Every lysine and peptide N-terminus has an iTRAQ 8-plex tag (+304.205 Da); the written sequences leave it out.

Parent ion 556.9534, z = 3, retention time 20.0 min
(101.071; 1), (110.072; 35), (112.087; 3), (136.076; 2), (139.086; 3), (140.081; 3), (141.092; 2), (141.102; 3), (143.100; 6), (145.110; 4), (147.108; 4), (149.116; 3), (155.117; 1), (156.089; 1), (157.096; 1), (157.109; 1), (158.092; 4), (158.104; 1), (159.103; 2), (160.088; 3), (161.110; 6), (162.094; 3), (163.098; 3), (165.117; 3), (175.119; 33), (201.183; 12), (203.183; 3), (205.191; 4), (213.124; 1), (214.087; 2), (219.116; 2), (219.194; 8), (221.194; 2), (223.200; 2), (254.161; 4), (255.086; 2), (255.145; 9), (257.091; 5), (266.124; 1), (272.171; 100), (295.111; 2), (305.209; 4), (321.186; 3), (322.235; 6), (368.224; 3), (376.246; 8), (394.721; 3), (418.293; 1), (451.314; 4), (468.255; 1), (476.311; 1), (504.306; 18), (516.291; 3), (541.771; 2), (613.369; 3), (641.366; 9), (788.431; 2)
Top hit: AQHFFM[Oxidation]VTDPR (prob. 99%)
Modified residues: oxidation on M6 | Precursor error: -0.8 ppm | Matched intensity: 67% | Cleavages seen: 8 of 10 | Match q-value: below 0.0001 | Protein's organism: Acanthochromis polyacanthus | Neutral mass: 1667.838 Da
Peak annotations:
101.071  Q immonium
110.072  H immonium
112.087  R-NH3 immonium
157.109  y(1)-H2O+
158.092  y(1)-NH3+
175.119  y(1)+
254.161  y(2)-H2O+
255.145  y(2)-NH3+
266.124  internal QH
272.171  y(2)+
295.111  internal FM[Oxidation]
321.186  b(3)++
376.246  b(1)+
394.721  b(4)++
468.255  b(5)++
476.311  a(2)+
504.306  b(2)+
541.771  b(6)++
613.369  a(3)+
641.366  b(3)+
788.431  b(4)+

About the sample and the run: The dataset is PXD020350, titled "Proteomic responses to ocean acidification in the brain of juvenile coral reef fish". Species: Acanthochromis polyacanthus. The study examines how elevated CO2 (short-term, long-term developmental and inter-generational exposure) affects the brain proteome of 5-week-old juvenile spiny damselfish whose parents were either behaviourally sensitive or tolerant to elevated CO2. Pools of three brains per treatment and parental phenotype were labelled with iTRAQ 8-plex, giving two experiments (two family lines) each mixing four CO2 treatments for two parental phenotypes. Experimental condition: material: whole brain; time: juvenile, 5 weeks old; extract: protein, tryptic peptides, SCX fractionated; mixed channels: control and elevated CO2 (short-term, long-term, inter-generational) for sensitive and tolerant parental phenotypes. Proteolytic enzyme: trypsin. Instrument: Q Exactive HF.